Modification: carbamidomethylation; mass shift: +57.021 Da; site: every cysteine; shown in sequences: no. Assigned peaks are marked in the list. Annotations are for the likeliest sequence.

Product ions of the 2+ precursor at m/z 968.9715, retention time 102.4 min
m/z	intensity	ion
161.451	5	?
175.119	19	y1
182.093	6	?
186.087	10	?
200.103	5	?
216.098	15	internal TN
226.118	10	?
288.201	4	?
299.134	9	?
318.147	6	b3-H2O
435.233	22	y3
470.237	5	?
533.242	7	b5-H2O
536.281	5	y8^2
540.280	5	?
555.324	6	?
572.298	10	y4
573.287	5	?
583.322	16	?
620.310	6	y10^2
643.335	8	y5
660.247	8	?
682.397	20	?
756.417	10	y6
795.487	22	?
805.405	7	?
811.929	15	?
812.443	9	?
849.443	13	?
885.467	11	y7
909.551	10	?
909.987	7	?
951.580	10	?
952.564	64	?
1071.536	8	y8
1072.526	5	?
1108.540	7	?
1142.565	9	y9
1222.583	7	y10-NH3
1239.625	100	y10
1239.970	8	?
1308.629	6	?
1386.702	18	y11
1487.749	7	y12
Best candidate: FSTNTFPAWELAHPYR (0.99)
Modified residues: none
Molecular formula: C92H125N23O24
Calculated monoisotopic mass: 1935.9268 Da
Mass error: +0.9 ppm
Explained intensity: 47%
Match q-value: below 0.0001
Taxon: Cupriavidus metallidurans
Measured neutral mass: 1935.928 Da
Residues the ladder does not order: F1-N4, P14-Y15

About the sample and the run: The origin of the sample is Cupriavidus metallidurans CH34. Sample conditions: medium: Tris-buffered mineral salt medium with sodium gluconate. The protease used was trypsin. The spectra come from Orbitrap Exploris 480, and fragmentation was by HCD.